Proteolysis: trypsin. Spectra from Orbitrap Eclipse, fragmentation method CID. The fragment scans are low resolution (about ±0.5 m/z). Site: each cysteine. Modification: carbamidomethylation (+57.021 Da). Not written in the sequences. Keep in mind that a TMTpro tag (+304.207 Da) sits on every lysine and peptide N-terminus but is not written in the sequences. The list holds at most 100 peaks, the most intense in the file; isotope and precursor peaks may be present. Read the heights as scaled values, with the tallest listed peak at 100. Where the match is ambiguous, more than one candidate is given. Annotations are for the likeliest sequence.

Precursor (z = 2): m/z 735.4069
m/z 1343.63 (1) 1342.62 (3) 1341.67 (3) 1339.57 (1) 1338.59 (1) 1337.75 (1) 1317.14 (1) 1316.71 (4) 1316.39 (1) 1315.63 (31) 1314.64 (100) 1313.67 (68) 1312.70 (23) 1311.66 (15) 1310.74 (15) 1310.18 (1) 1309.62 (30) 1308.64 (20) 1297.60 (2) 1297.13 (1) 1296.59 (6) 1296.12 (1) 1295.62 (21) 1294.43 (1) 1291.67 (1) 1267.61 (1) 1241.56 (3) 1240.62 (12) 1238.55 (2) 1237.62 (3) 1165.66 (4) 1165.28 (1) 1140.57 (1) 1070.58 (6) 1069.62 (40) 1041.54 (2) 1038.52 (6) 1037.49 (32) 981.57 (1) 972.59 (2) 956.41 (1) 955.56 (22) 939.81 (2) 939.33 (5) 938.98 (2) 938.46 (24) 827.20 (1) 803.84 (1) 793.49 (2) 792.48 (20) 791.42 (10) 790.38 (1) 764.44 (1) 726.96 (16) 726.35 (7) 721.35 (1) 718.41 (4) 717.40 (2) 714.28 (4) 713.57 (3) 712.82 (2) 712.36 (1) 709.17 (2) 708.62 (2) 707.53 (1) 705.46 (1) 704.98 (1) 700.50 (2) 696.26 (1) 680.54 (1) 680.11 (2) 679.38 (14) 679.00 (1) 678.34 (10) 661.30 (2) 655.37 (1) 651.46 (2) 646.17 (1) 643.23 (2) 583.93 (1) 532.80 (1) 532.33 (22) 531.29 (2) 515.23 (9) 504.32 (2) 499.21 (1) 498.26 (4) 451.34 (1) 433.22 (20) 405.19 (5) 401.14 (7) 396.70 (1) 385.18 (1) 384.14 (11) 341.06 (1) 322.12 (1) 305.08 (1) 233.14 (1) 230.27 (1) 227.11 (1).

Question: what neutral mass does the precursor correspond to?
Taking the proton mass 1.00728 off the m/z and then multiplying by 2 gives 1468.799 Da.

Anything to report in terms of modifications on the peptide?
No.

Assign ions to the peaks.
1069.62 → b6
1037.49 → y8
938.46 → y7
955.56 → b5
532.33 → b2
1295.62 → b8
433.22 → b1
792.48 → b4
679.38 → b3
384.14 → y3-NH3
678.34 → y5
791.42 → y6
515.23 → y4
401.14 → y3
726.35 → parent-H2O²⁺
1038.52 → y8 13C
1070.58 → b6 13C
405.19 → a1
498.26 → y4-NH3
793.49 → b4 13C
504.32 → a2
956.41 → b5 13C
385.18 → y3-NH3 13C
499.21 → y4-NH3 13C

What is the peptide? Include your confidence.
QVFLYNPER
Probability correct: 99%

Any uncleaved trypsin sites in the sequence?
Missed cleavages: none.

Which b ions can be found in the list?
b1, b2, b3, b4, b5, b6 and b8.